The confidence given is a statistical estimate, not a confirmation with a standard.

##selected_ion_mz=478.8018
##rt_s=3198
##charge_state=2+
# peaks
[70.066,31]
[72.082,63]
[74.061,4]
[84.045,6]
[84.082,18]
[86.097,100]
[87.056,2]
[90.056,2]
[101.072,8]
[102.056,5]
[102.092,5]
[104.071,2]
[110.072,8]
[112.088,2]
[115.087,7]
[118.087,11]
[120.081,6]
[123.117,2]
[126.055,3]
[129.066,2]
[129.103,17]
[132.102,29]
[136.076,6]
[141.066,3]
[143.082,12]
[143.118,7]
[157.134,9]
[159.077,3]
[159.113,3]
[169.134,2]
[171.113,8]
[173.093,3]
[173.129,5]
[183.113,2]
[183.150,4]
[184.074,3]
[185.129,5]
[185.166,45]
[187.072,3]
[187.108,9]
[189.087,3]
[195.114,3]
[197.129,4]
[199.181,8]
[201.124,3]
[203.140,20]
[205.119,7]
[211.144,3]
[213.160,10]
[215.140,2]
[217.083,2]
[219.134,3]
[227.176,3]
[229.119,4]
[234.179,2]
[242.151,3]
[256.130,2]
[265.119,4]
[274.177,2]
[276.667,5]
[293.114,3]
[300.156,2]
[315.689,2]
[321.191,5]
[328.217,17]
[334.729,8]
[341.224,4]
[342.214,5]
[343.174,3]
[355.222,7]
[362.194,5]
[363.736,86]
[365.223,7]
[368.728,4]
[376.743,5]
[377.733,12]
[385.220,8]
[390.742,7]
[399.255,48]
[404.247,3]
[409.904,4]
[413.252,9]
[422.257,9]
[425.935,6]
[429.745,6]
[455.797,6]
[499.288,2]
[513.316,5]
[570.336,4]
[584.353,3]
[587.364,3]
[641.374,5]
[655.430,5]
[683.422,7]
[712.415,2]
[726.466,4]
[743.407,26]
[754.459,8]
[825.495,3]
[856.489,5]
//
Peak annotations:
* 132.102 = y1
* 203.140 = y2
* 274.177 = y3
* 385.220 = b3
* 513.316 = b4
* 570.336 = b5
* 683.422 = b6
* 342.214 = b6²⁺
* 754.459 = b7
* 377.733 = b7²⁺
* 825.495 = b8
* 413.252 = b8²⁺
* 185.129 = y2-H2O
* 276.667 = b5-H2O²⁺
* 368.728 = b7-H2O²⁺
* 404.247 = b8-H2O²⁺
* 655.430 = a6
* 726.466 = a7
* 242.151 = int(GLA)
* 84.082 = immonium K-NH3
* 86.097 = immonium L/I
* 112.088 = immonium R-NH3
Rank 1: RLDKGLAAL
Match confidence: confident, 98%
Other possibilities: none close
PTMs: none
Elemental formula: C42H77N13O12
Calculated monoisotopic mass: 955.5815 Da
Mass error: +7.9 ppm
Organism: Homo sapiens
Measured neutral mass: 955.589 Da

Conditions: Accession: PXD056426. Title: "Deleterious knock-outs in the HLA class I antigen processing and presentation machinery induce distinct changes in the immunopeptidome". The sample was prepared from Homo sapiens. Experimental condition: strain: HAP1; material: cultured cells; extract: HLA class I immunopeptides (W6/32 immunoprecipitation). Take into account that no protease digestion was applied to these peptides. Precursors were fragmented using HCD; instrument: Q Exactive HF.